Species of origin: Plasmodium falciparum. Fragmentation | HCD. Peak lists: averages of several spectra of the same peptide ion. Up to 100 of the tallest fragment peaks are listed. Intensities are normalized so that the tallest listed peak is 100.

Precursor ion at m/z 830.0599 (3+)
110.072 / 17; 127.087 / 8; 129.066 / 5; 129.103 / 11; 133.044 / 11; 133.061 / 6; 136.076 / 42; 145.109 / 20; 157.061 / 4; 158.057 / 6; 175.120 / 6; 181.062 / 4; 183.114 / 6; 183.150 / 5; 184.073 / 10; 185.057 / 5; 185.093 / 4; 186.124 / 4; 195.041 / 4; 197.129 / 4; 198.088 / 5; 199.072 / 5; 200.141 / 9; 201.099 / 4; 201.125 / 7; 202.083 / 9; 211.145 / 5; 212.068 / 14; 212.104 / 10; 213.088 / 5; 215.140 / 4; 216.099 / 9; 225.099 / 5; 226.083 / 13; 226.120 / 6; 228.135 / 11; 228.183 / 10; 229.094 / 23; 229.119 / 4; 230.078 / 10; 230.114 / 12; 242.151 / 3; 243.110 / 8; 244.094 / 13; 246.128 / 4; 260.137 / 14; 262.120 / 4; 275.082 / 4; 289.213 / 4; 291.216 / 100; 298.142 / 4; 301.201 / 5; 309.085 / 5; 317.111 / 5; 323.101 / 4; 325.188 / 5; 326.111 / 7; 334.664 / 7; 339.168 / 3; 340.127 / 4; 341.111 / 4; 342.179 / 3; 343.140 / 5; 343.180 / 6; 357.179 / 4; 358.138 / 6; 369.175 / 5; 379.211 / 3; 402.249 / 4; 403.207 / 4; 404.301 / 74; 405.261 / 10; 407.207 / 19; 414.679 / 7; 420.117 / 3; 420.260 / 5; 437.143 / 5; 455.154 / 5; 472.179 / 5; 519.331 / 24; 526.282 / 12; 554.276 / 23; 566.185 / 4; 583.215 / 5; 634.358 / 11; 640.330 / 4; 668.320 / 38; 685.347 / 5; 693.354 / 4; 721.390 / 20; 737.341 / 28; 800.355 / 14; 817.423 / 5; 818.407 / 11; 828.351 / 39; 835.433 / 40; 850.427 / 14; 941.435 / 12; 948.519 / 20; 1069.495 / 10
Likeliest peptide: [iTRAQ4plex]-DFFNC[Carbamidomethyl]IQNNNEINSDDLK[iTRAQ4plex] (very strong)
Modified residues: an iTRAQ 4-plex tag on the N-terminus, carbamidomethylation on C5 and an iTRAQ 4-plex tag on K18 | Molecular formula: C100[13C]6H162N28[15N]2O37S | Calculated mass: 2487.1580 Da | Order taken from the database: N8-E11
Matched peaks:
291.216 y1
404.301 y2
519.331 y3
634.358 y4
721.390 y5
835.433 y6
948.519 y7
260.137 b1
407.207 b2
554.276 b3
668.320 b4
828.351 b5
941.435 b6
1069.495 b7
817.423 y6-H2O
818.407 y6-NH3
379.211 a2
526.282 a3
640.330 a4
800.355 a5
184.073 internal-NS-H2O
200.141 internal-IN-CO
201.099 internal-NN-CO
201.125 internal-DL-CO
202.083 internal-NS
216.099 internal-NE-CO
226.083 internal-NE-H2O
228.135 internal-IN
229.094 internal-NN
229.119 internal-DL
242.151 internal-IQ
243.110 internal-QN
244.094 internal-NE
262.120 internal-FN
275.082 internal-NC[Carbamidomethyl]
317.111 internal-NSD
339.168 internal-NEI-H2O
340.127 internal-NNE-H2O
343.140 internal-NNN
357.179 internal-NEI
358.138 internal-NNE
472.179 internal-NNNE
133.044 immonium C(cam)
145.109 cleaved tag